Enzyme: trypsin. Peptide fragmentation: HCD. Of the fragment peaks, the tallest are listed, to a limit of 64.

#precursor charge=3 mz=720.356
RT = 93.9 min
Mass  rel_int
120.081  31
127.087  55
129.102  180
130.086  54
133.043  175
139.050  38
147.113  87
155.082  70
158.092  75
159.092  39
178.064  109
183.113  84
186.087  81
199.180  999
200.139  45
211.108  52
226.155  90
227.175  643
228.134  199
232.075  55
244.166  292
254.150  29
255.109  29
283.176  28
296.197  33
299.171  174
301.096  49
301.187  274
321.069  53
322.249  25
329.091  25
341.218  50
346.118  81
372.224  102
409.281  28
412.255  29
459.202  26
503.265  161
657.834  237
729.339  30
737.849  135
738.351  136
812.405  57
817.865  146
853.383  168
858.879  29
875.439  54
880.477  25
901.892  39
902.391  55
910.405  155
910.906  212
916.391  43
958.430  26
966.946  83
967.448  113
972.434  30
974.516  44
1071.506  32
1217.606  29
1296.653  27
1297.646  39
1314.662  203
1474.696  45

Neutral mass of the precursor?
(m/z − 1.00728) × 3 = 2158.046 Da.

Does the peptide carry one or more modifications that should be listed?
Yes. Mods: carbamidomethylation on C6 and carbamidomethylation on C7.

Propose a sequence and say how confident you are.
ILLNAC[Carbamidomethyl]C[Carbamidomethyl]PGWVRTDMAGPK - high, 99%

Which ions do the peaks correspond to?
internal PG-28 (127.087), y1-18 (129.102), y1-17 (130.086), imm C(cam) (133.043), y1 (147.113), internal PG (155.082), internal NA-28 (158.092), imm W (159.092), internal NA (186.087), a2 (199.180), internal LN-28 (200.139), y2-18 (226.155), b2 (227.175), internal LN (228.134), internal AC[Carbamidomethyl] (232.075), y2 (244.166), y3-18 (283.176), internal LNA (299.171), y3 (301.187), internal C[Carbamidomethyl]C[Carbamidomethyl] (321.069), b3-18 (322.249), internal LLN (341.218), internal NAC[Carbamidomethyl] (346.118), y4 (372.224), internal LLNA (412.255), internal LNAC[Carbamidomethyl] (459.202), y5 (503.265), y12^2 (657.834), y13-17^2 (729.339), y13^2 (737.849), y13^2 isotope (738.351), y14^2 (817.865), y15^2 (853.383), y8 (875.439), y16-17^2 (901.892), y16-17^2 isotope (902.391), y16^2 (910.405), y16^2 isotope (910.906), y17-17^2 (958.430), y17^2 (966.946), y17^2 isotope (967.448), y9 (974.516), y11 (1217.606), y12-18 (1296.653), y12-17 (1297.646), y12 (1314.662), y13 (1474.696)

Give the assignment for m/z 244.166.
What appears at m/z 244.166 is y2, namely the last 2 residues (PK), charge 1+.

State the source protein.
Carbonyl reductase [NADPH] 1 (Cbr1, P48758), residues 221 to 239.

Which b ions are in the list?
b2.